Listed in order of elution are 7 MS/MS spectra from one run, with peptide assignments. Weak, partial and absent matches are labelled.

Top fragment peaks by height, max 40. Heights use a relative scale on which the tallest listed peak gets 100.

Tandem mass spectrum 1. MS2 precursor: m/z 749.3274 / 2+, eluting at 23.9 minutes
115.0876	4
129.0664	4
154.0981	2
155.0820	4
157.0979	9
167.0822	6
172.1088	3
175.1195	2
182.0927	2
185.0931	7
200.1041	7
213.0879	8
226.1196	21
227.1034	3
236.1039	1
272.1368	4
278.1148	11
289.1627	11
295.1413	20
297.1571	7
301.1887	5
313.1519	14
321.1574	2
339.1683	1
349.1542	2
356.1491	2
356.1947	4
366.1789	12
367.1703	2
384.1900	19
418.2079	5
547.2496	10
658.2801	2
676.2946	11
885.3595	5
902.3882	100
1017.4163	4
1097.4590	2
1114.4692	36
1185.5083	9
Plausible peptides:
  SPQAPDPEEEENR | near certain, 99%
PTMs: none
Species: Homo sapiens
Fragment annotation: y1 +R = 175.1195, y2 +N = 289.1627, y3 +E = 418.2079, y4 +E = 547.2496, y5 +E = 676.2946, y7 +PE = 902.3882, y8 +D = 1017.4163, y9 +P = 1114.4692, y10 +A = 1185.5083, b2 +SP = 185.0931, b3 +Q = 313.1519, b4 +A = 384.1900, y2-NH3 = 272.1368, y5-H2O = 658.2801, y7-NH3 = 885.3595, b2-H2O = 167.0822, b3-H2O = 295.1413, b4-H2O = 366.1789, a2 = 157.0979, a4 = 356.1947, int QA-CO = 172.1088, int QA = 200.1041, int PD = 213.0879, int PQ = 226.1196, int PE = 227.1034, int PQA = 297.1571, int PEE = 356.1491

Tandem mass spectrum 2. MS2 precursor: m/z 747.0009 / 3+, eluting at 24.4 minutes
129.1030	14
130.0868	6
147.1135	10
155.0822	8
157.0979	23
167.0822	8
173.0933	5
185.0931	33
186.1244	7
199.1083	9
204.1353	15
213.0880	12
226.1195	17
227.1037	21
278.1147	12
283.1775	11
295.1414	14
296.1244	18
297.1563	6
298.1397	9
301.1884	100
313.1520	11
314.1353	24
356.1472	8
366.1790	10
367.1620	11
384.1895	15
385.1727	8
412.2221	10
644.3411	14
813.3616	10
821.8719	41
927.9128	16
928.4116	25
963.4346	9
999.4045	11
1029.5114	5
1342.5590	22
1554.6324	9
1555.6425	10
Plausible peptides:
  SPQAPDPEEEENRDSQQPGK with an M+1 precursor | likely, 80%
  SPQ[Deamidated]APDPEEEENRDSQQPGK | long shot, 10%
Either deamidation, or the instrument picked a heavier isotope.
Species: Homo sapiens
Fragment annotation (first sequence): y1 +K = 147.1135, y2 +G = 204.1353, y3 +P = 301.1884, y6 +SQQ = 644.3411, y9 +NRD = 1029.5114, y14++ = 821.8719, y16++ +PD = 927.9128, y17++ +A = 963.4346, b2 +SP = 185.0931, b3 +Q = 313.1520, b4 +A = 384.1895, y1-H2O = 129.1030, y1-NH3 = 130.0868, y2-H2O = 186.1244, y3-H2O = 283.1775, y4-NH3 = 412.2221, y14-NH3++ = 813.3616, b2-H2O = 167.0822, b3-H2O = 295.1414, b3-NH3 = 296.1244, b4-H2O = 366.1790, b4-NH3 = 367.1620, a2 = 157.0979, int PG = 155.0822, int PE-CO = 199.1083, int PD = 213.0880, int PQ = 226.1195, int PE = 227.1037, int PQA = 297.1563, int PEE = 356.1472, y16++ isotope = 928.4116

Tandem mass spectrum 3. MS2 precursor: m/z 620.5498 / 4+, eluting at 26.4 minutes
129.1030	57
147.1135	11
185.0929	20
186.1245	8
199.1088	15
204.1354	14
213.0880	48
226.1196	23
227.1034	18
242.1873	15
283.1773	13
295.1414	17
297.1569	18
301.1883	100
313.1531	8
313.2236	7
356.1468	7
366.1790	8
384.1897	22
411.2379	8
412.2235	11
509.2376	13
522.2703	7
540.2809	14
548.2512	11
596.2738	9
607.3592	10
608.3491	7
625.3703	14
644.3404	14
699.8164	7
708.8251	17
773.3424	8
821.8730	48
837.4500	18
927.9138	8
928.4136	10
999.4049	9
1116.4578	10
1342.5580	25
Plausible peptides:
  LKSPQAPDPEEEENRDSQQPGK | very likely, 90%
PTMs: none
Species: Homo sapiens
Fragment annotation: y1 +K = 147.1135, y2 +G = 204.1354, y3 +P = 301.1883, y6 +SQQ = 644.3404, y12++ = 708.8251, y13++ +E = 773.3424, y14++ +P = 821.8730, y14+++ = 548.2512, y16++ +PD = 927.9138, b2 +LK = 242.1873, b6 = 625.3703, b8 +PD = 837.4500, y1-H2O = 129.1030, y2-H2O = 186.1245, y3-H2O = 283.1773, y4-H2O = 411.2379, y4-NH3 = 412.2235, y5-NH3 = 540.2809, y12-H2O++ = 699.8164, b6-H2O = 607.3592, b6-NH3 = 608.3491, int SP = 185.0929, int PE-CO = 199.1088, int PD = 213.0880, int PQ = 226.1196, int PE = 227.1034, int SPQ-H2O = 295.1414, int PQA = 297.1569, int SPQ = 313.1531, int PEE = 356.1468, int SPQA = 384.1897, int PQAPD = 509.2376, y16++ isotope = 928.4136

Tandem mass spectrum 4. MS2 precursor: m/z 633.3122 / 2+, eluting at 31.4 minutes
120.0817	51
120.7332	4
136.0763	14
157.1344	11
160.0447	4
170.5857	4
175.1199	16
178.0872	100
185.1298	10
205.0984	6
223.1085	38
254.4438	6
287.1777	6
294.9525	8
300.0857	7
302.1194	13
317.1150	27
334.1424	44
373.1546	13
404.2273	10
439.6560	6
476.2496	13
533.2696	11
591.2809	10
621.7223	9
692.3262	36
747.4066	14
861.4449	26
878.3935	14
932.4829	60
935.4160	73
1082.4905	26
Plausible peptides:
  [Acetyl]-YQANITETQR | near certain, 99%
PTMs: acetylation on the N-terminus
Species: Homo sapiens
Fragment annotation: y1 +R = 175.1199, y3 +TQ = 404.2273, y4 +E = 533.2696, y6 +IT = 747.4066, y7 +N = 861.4449, y8 +A = 932.4829, b2 +[Acetyl]-YQ = 334.1424, b2-NH3 = 317.1150, a1 = 178.0872, Imm-Y = 136.0763

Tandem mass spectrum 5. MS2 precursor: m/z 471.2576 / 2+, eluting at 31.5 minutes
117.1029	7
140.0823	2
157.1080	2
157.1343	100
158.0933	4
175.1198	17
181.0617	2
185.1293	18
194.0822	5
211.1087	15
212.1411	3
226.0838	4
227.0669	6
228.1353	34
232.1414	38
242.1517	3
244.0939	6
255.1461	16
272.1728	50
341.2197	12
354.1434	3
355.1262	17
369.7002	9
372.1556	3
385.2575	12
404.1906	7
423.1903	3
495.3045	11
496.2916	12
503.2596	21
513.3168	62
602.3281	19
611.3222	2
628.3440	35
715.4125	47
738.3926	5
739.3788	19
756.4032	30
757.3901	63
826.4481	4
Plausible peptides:
  AIQ[Deamidated]DQLPR | near certain, 98%
PTMs: deamidation on Q3
Species: Homo sapiens
Fragment annotation: y1 +R = 175.1198, y2 +P = 272.1728, y3 +L = 385.2575, y4 +Q = 513.3168, y5 +D = 628.3440, y6 +Q[Deamidated] = 757.3901, b2 +AI = 185.1293, y1-H2O = 157.1080, y1-NH3 = 158.0933, y2-NH3 = 255.1461, y4-H2O = 495.3045, y4-NH3 = 496.2916, y5-NH3 = 611.3222, y6-H2O = 739.3788, a2 = 157.1343, int QL = 242.1517, int DQ = 244.0939

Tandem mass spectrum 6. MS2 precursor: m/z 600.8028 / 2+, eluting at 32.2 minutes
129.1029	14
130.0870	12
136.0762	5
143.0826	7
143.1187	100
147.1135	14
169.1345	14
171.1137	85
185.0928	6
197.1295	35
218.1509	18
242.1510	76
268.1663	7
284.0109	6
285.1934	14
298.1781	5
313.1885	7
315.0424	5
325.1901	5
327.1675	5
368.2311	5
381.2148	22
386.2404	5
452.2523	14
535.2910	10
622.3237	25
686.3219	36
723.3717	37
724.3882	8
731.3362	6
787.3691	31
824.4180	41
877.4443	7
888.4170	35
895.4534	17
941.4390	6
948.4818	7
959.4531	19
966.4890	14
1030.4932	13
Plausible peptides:
  GLAATTSM[Oxidation]AYAK | near certain, 99%
PTMs: oxidation on M8
Species: Homo sapiens
Fragment annotation: y1 +K = 147.1135, y2 +A = 218.1509, y3 +Y = 381.2148, y4 +A = 452.2523, y6 +SM[Oxidation] = 686.3219, y7 +T = 787.3691, y8 +T = 888.4170, y9 +A = 959.4531, y10 +A = 1030.4932, b2 +GL = 171.1137, b3 +A = 242.1510, b4 +A = 313.1885, y1-H2O = 129.1029, y1-NH3 = 130.0870, y5-CH4SO = 535.2910, y6-CH4SO = 622.3237, y7-CH4SO = 723.3717, y8-CH4SO = 824.4180, y9-CH4SO = 895.4534, y9-H2O = 941.4390, y10-CH4SO = 966.4890, b8-H2O = 731.3362, a2 = 143.1187, a4 = 285.1934, int AA = 143.0826, Imm-Y = 136.0762

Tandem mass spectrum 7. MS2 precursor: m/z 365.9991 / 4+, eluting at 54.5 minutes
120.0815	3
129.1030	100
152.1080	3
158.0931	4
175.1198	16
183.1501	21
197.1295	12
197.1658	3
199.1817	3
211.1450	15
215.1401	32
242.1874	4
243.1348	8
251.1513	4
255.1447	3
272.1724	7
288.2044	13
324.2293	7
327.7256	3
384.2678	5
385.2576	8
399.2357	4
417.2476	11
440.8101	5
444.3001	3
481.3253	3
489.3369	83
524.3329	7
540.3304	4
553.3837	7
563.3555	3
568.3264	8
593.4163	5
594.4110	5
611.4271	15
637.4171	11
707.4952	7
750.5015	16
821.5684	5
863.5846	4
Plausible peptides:
  LELKPLLLRLPR | near certain, 99%
PTMs: none
Species: Homo sapiens
Fragment annotation: y1 +R = 175.1198, y2 +P = 272.1724, y3 +L = 385.2576, y5++ +LR = 327.7256, y6++ +L = 384.2678, y7++ +L = 440.8101, y8++ +P = 489.3369, y9++ +K = 553.3837, b2 +LE = 243.1348, y1-NH3 = 158.0931, y2-NH3 = 255.1447, y4-NH3 = 524.3329, y5-NH3 = 637.4171, y6-NH3 = 750.5015, y7-NH3 = 863.5846, b5-H2O = 563.3555, a2 = 215.1401, int PL-CO = 183.1501, int PL = 211.1450, int LK = 242.1874, int PLL = 324.2293, int PLLLR = 593.4163

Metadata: Species of origin: Homo sapiens. Enzyme: trypsin. Fragment ions were generated by HCD.